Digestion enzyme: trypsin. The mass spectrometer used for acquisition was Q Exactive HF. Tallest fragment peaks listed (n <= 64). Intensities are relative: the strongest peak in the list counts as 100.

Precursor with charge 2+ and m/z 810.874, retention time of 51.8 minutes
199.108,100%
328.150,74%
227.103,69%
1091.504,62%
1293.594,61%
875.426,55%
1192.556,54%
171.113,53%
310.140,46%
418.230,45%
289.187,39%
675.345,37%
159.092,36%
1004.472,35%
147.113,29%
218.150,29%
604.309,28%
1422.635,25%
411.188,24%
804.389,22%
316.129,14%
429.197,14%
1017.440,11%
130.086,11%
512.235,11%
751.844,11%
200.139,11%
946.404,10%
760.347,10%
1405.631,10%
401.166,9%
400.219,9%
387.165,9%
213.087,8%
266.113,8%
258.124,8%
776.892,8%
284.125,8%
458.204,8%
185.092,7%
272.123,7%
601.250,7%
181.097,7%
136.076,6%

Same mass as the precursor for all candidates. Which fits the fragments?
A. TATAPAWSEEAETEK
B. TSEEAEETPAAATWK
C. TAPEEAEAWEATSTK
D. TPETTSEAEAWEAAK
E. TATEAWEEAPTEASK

(D)

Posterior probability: 0.99
Peak assignments: 130.086 (y1-NH3), 147.113 (y1), 159.092 (Imm-W), 171.113 (a2), 181.097 (b2-H2O), 199.108 (b2), 200.139 (y2-H2O), 218.150 (y2), 227.103 (PE internal), 258.124 (AW internal), 272.123 (AEA internal), 289.187 (y3), 310.140 (b3-H2O), 316.129 (WE internal), 328.150 (b3), 387.165 (EAW internal), 400.219 (y4-H2O), 401.166 (EAEA internal), 411.188 (b4-H2O), 418.230 (y4), 429.197 (b4), 458.204 (AEAW internal), 512.235 (b5-H2O), 604.309 (y5), 675.345 (y6), 751.844 (y14-NH3++), 760.347 (y14++), 804.389 (y7), 875.426 (y8), 946.404 (b9), 1004.472 (y9), 1017.440 (b10), 1091.504 (y10), 1192.556 (y11), 1293.594 (y12), 1405.631 (y13-NH3), 1422.635 (y13)